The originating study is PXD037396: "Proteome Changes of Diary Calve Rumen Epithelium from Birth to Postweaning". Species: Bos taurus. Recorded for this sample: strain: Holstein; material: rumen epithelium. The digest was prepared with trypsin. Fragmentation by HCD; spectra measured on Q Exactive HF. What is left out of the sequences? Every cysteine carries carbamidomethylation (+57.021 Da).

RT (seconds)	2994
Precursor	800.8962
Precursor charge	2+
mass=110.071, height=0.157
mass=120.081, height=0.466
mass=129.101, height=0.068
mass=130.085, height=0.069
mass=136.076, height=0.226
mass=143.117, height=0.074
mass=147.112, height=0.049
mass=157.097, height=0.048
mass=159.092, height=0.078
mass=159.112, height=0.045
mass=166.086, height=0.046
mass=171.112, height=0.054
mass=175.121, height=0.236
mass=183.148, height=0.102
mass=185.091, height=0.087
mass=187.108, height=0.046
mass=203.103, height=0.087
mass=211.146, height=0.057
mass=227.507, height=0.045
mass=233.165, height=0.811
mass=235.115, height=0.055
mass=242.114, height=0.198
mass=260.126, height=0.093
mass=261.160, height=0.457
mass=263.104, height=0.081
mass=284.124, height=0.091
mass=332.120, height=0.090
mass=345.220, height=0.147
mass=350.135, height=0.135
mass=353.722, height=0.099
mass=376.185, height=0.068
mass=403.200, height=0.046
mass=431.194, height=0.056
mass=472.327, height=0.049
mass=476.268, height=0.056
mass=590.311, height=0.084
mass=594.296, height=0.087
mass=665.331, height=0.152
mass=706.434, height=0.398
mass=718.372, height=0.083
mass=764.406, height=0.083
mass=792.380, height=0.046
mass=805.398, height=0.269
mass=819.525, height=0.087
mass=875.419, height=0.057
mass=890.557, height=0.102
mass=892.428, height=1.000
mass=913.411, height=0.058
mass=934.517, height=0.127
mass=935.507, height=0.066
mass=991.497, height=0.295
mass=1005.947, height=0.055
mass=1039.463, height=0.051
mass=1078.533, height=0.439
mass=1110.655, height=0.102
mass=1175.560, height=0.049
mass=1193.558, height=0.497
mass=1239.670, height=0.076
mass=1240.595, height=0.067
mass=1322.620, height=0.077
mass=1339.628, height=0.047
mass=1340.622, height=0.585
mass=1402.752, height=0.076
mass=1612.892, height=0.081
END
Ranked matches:
1. FLFDSVSSQNMGLR | 99%
Mods: none
Theoretical neutral mass: 1599.7715 Da
Precursor mass error: +3.9 ppm
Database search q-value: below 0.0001
Source protein: Importin 5 (IPO5, A0ABI0P597)
Protein positions: 135-148
Observed mass: 1599.778 Da
Order not shown by the fragments: F1-L2, G12-L13
Fragment annotation: 175.121 is y1 +R, 345.220 is y3 +GL, 476.268 is y4 +M, 590.311 is y5 +N, 718.372 is y6 +Q, 805.398 is y7 +S, 403.200 is y7^2+, 892.428 is y8 +S, 991.497 is y9 +V, 1078.533 is y10 +S, 1193.558 is y11 +D, 1340.622 is y12 +F, 261.160 is b2 +FL, 875.419 is y8-NH3, 1175.560 is y11-H2O, 1322.620 is y12-H2O, 233.165 is a2, 792.380 is p-NH3^2+, 143.117 is int GL-CO, 159.112 is int SV-CO, 171.112 is int GL, 187.108 is int SV, 263.104 is int FD, 350.135 is int FDS, 376.185 is int LFD, 120.081 is F immonium